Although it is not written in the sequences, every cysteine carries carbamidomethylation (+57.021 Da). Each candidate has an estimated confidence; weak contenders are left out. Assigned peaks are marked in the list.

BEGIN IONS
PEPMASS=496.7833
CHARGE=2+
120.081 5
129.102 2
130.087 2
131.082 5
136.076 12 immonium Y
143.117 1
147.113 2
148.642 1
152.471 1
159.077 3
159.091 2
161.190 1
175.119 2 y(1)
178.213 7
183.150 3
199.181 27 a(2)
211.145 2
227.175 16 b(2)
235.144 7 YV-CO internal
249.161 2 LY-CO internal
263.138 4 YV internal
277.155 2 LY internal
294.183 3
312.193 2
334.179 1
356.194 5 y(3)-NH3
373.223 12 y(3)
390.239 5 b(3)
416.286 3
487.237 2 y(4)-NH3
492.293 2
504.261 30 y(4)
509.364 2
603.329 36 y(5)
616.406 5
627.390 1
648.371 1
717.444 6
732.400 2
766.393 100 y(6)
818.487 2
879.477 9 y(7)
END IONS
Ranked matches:
1) LLYVMPTR - 99%
Modifications: none
Chemical formula: C46H77N11O11S
Theoretical neutral mass: 991.5525 Da
Precursor error: -0.4 ppm
Matched intensity: 80%
Bond coverage: 6 of 7
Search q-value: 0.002

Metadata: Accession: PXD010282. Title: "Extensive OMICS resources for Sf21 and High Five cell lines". Species listed for the study: Spodoptera frugiperda and Trichoplusia ni. Recorded for this sample: strain: High Five; material: cells; extract: tryptic peptides, high pH reversed-phase prefractionated; method: MaxQuant Andromeda peak list, HCD FTMS. The peptides come from proteins digested with trypsin. Fragment peaks have been charge-reduced to 1+ wherever their charge could be determined.